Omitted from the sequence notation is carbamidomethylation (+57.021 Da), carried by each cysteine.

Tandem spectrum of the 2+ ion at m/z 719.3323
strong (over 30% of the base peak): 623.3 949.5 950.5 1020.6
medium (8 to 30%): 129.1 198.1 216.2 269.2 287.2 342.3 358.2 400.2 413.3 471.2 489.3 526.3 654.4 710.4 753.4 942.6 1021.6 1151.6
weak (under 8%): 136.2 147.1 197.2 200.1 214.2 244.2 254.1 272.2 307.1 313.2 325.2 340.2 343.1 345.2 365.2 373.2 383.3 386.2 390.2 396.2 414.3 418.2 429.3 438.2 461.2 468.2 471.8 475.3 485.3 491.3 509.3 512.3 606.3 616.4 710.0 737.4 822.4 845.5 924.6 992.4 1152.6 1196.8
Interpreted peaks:
147.1: y1
307.1: y2
438.2: y3
654.4: y5
753.4: y6
949.5: y8
475.3: y8^2
1020.6: y9
1151.6: y10
129.1: b2
216.2: b3
287.2: b4
418.2: b5
489.3: b6
198.1: b3-H2O
269.2: b4-H2O
400.2: b5-H2O
471.2: b6-H2O
390.2: a5
461.2: a6
710.4: parent-H2O^2
950.5: y8 M+1
1021.6: y9 M+1
1152.6: y10 M+1
Candidate: AGSAMAPVVSEMCK - very high
Mods: only the fixed ones
Calculated monoisotopic mass: 1436.6462 Da
Explained intensity: 56%
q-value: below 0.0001
Protein match: Tubulin/FtsZ GTPase (Nmar_1262, A9A1H9)
Protein positions: 96-109
Observed mass: 1436.650 Da

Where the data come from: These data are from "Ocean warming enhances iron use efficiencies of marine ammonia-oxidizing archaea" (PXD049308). The biological source of the sample is Nitrosopumilus maritimus SCM1. Sample details: strain: SCM1; material: whole cells; medium: trace metal clean medium with 1 mM ammonia. Proteins were proteolysed with trypsin. Source instrument: Orbitrap Fusion. Fragments were measured at unit resolution, so match them within 0.5 m/z.